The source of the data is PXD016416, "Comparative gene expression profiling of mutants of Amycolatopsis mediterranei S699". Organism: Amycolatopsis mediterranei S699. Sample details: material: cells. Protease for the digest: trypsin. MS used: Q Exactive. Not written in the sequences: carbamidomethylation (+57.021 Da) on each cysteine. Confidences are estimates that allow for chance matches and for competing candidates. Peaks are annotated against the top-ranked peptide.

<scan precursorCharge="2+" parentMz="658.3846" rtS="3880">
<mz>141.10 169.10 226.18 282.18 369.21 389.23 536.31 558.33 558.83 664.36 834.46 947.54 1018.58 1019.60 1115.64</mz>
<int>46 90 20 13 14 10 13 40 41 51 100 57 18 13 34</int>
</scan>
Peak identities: y4 536.31, y6 664.36, y7^2+ 389.23, y8 834.46, y9 947.54, y10 1018.58, y11 1115.64, y11^2+ 558.33, b4 369.21, internal PA-CO 141.10, internal PA 169.10, internal PAL 282.18, y11^2+ M+1 558.83
Peptide matches:
1. LSPALGIGAFLEK (99%)
Molecular formula: C62H102N14O17; Precursor mass error: -0.1 ppm; Bond coverage: 7 of 12; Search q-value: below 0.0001; Organism: Amycolatopsis mediterranei